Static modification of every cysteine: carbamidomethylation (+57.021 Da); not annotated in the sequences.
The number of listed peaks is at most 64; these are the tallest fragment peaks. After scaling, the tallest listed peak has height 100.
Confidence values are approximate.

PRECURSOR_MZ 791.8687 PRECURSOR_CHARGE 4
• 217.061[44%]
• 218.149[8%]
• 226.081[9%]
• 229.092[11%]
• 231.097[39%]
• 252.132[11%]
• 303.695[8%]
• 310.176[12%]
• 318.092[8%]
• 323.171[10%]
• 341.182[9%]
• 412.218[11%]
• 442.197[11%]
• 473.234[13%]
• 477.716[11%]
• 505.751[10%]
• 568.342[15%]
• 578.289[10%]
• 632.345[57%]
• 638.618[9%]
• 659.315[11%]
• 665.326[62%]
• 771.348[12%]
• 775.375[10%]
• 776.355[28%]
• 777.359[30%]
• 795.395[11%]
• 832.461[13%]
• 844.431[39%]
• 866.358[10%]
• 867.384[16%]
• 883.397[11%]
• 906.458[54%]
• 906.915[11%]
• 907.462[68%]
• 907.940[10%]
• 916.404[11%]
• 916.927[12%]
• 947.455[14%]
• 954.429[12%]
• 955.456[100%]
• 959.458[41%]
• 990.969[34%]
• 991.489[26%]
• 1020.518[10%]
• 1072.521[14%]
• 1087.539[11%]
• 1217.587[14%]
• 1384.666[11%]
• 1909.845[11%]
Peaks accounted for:
y2 +YK: 310.176
y3 +Y: 473.234
y4 +W: 659.315
y6 +GK: 844.431
y7 +D: 959.458
y8 +K: 1087.539
y15^2: 955.456
y16^2 +A: 990.969
b2 +TE: 231.097
b8: 771.348
b9-H2O: 867.384
int. PATA: 341.182
int. PATAA: 412.218
Interpretation: TEPATAAENNNAAPTNSFFEKDGKWYYK, high
Modified residues: none; Calculated mass: 3163.4523 Da; Error: -2.1 ppm; Intensity explained: 34%; Protein match: Glucan-binding protein A (gbpA, A0A060N4E7); Position in protein: 146-173; Neutral mass: 3163.446 Da; Residues the ladder does not order: T1-E2, P3-E8, N9-A12, P14-E20, G23-K24, Y27-K28

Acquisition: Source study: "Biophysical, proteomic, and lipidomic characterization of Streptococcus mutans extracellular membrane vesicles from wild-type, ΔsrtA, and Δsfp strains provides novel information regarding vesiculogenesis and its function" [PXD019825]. Taxonomy: Streptococcus mutans serotype C. Sample details: material: cytoplasmic membrane; medium: Terleckyj defined medium; genotype: srtA deletion. Digestion protease: trypsin. MS instrument: Q Exactive HF.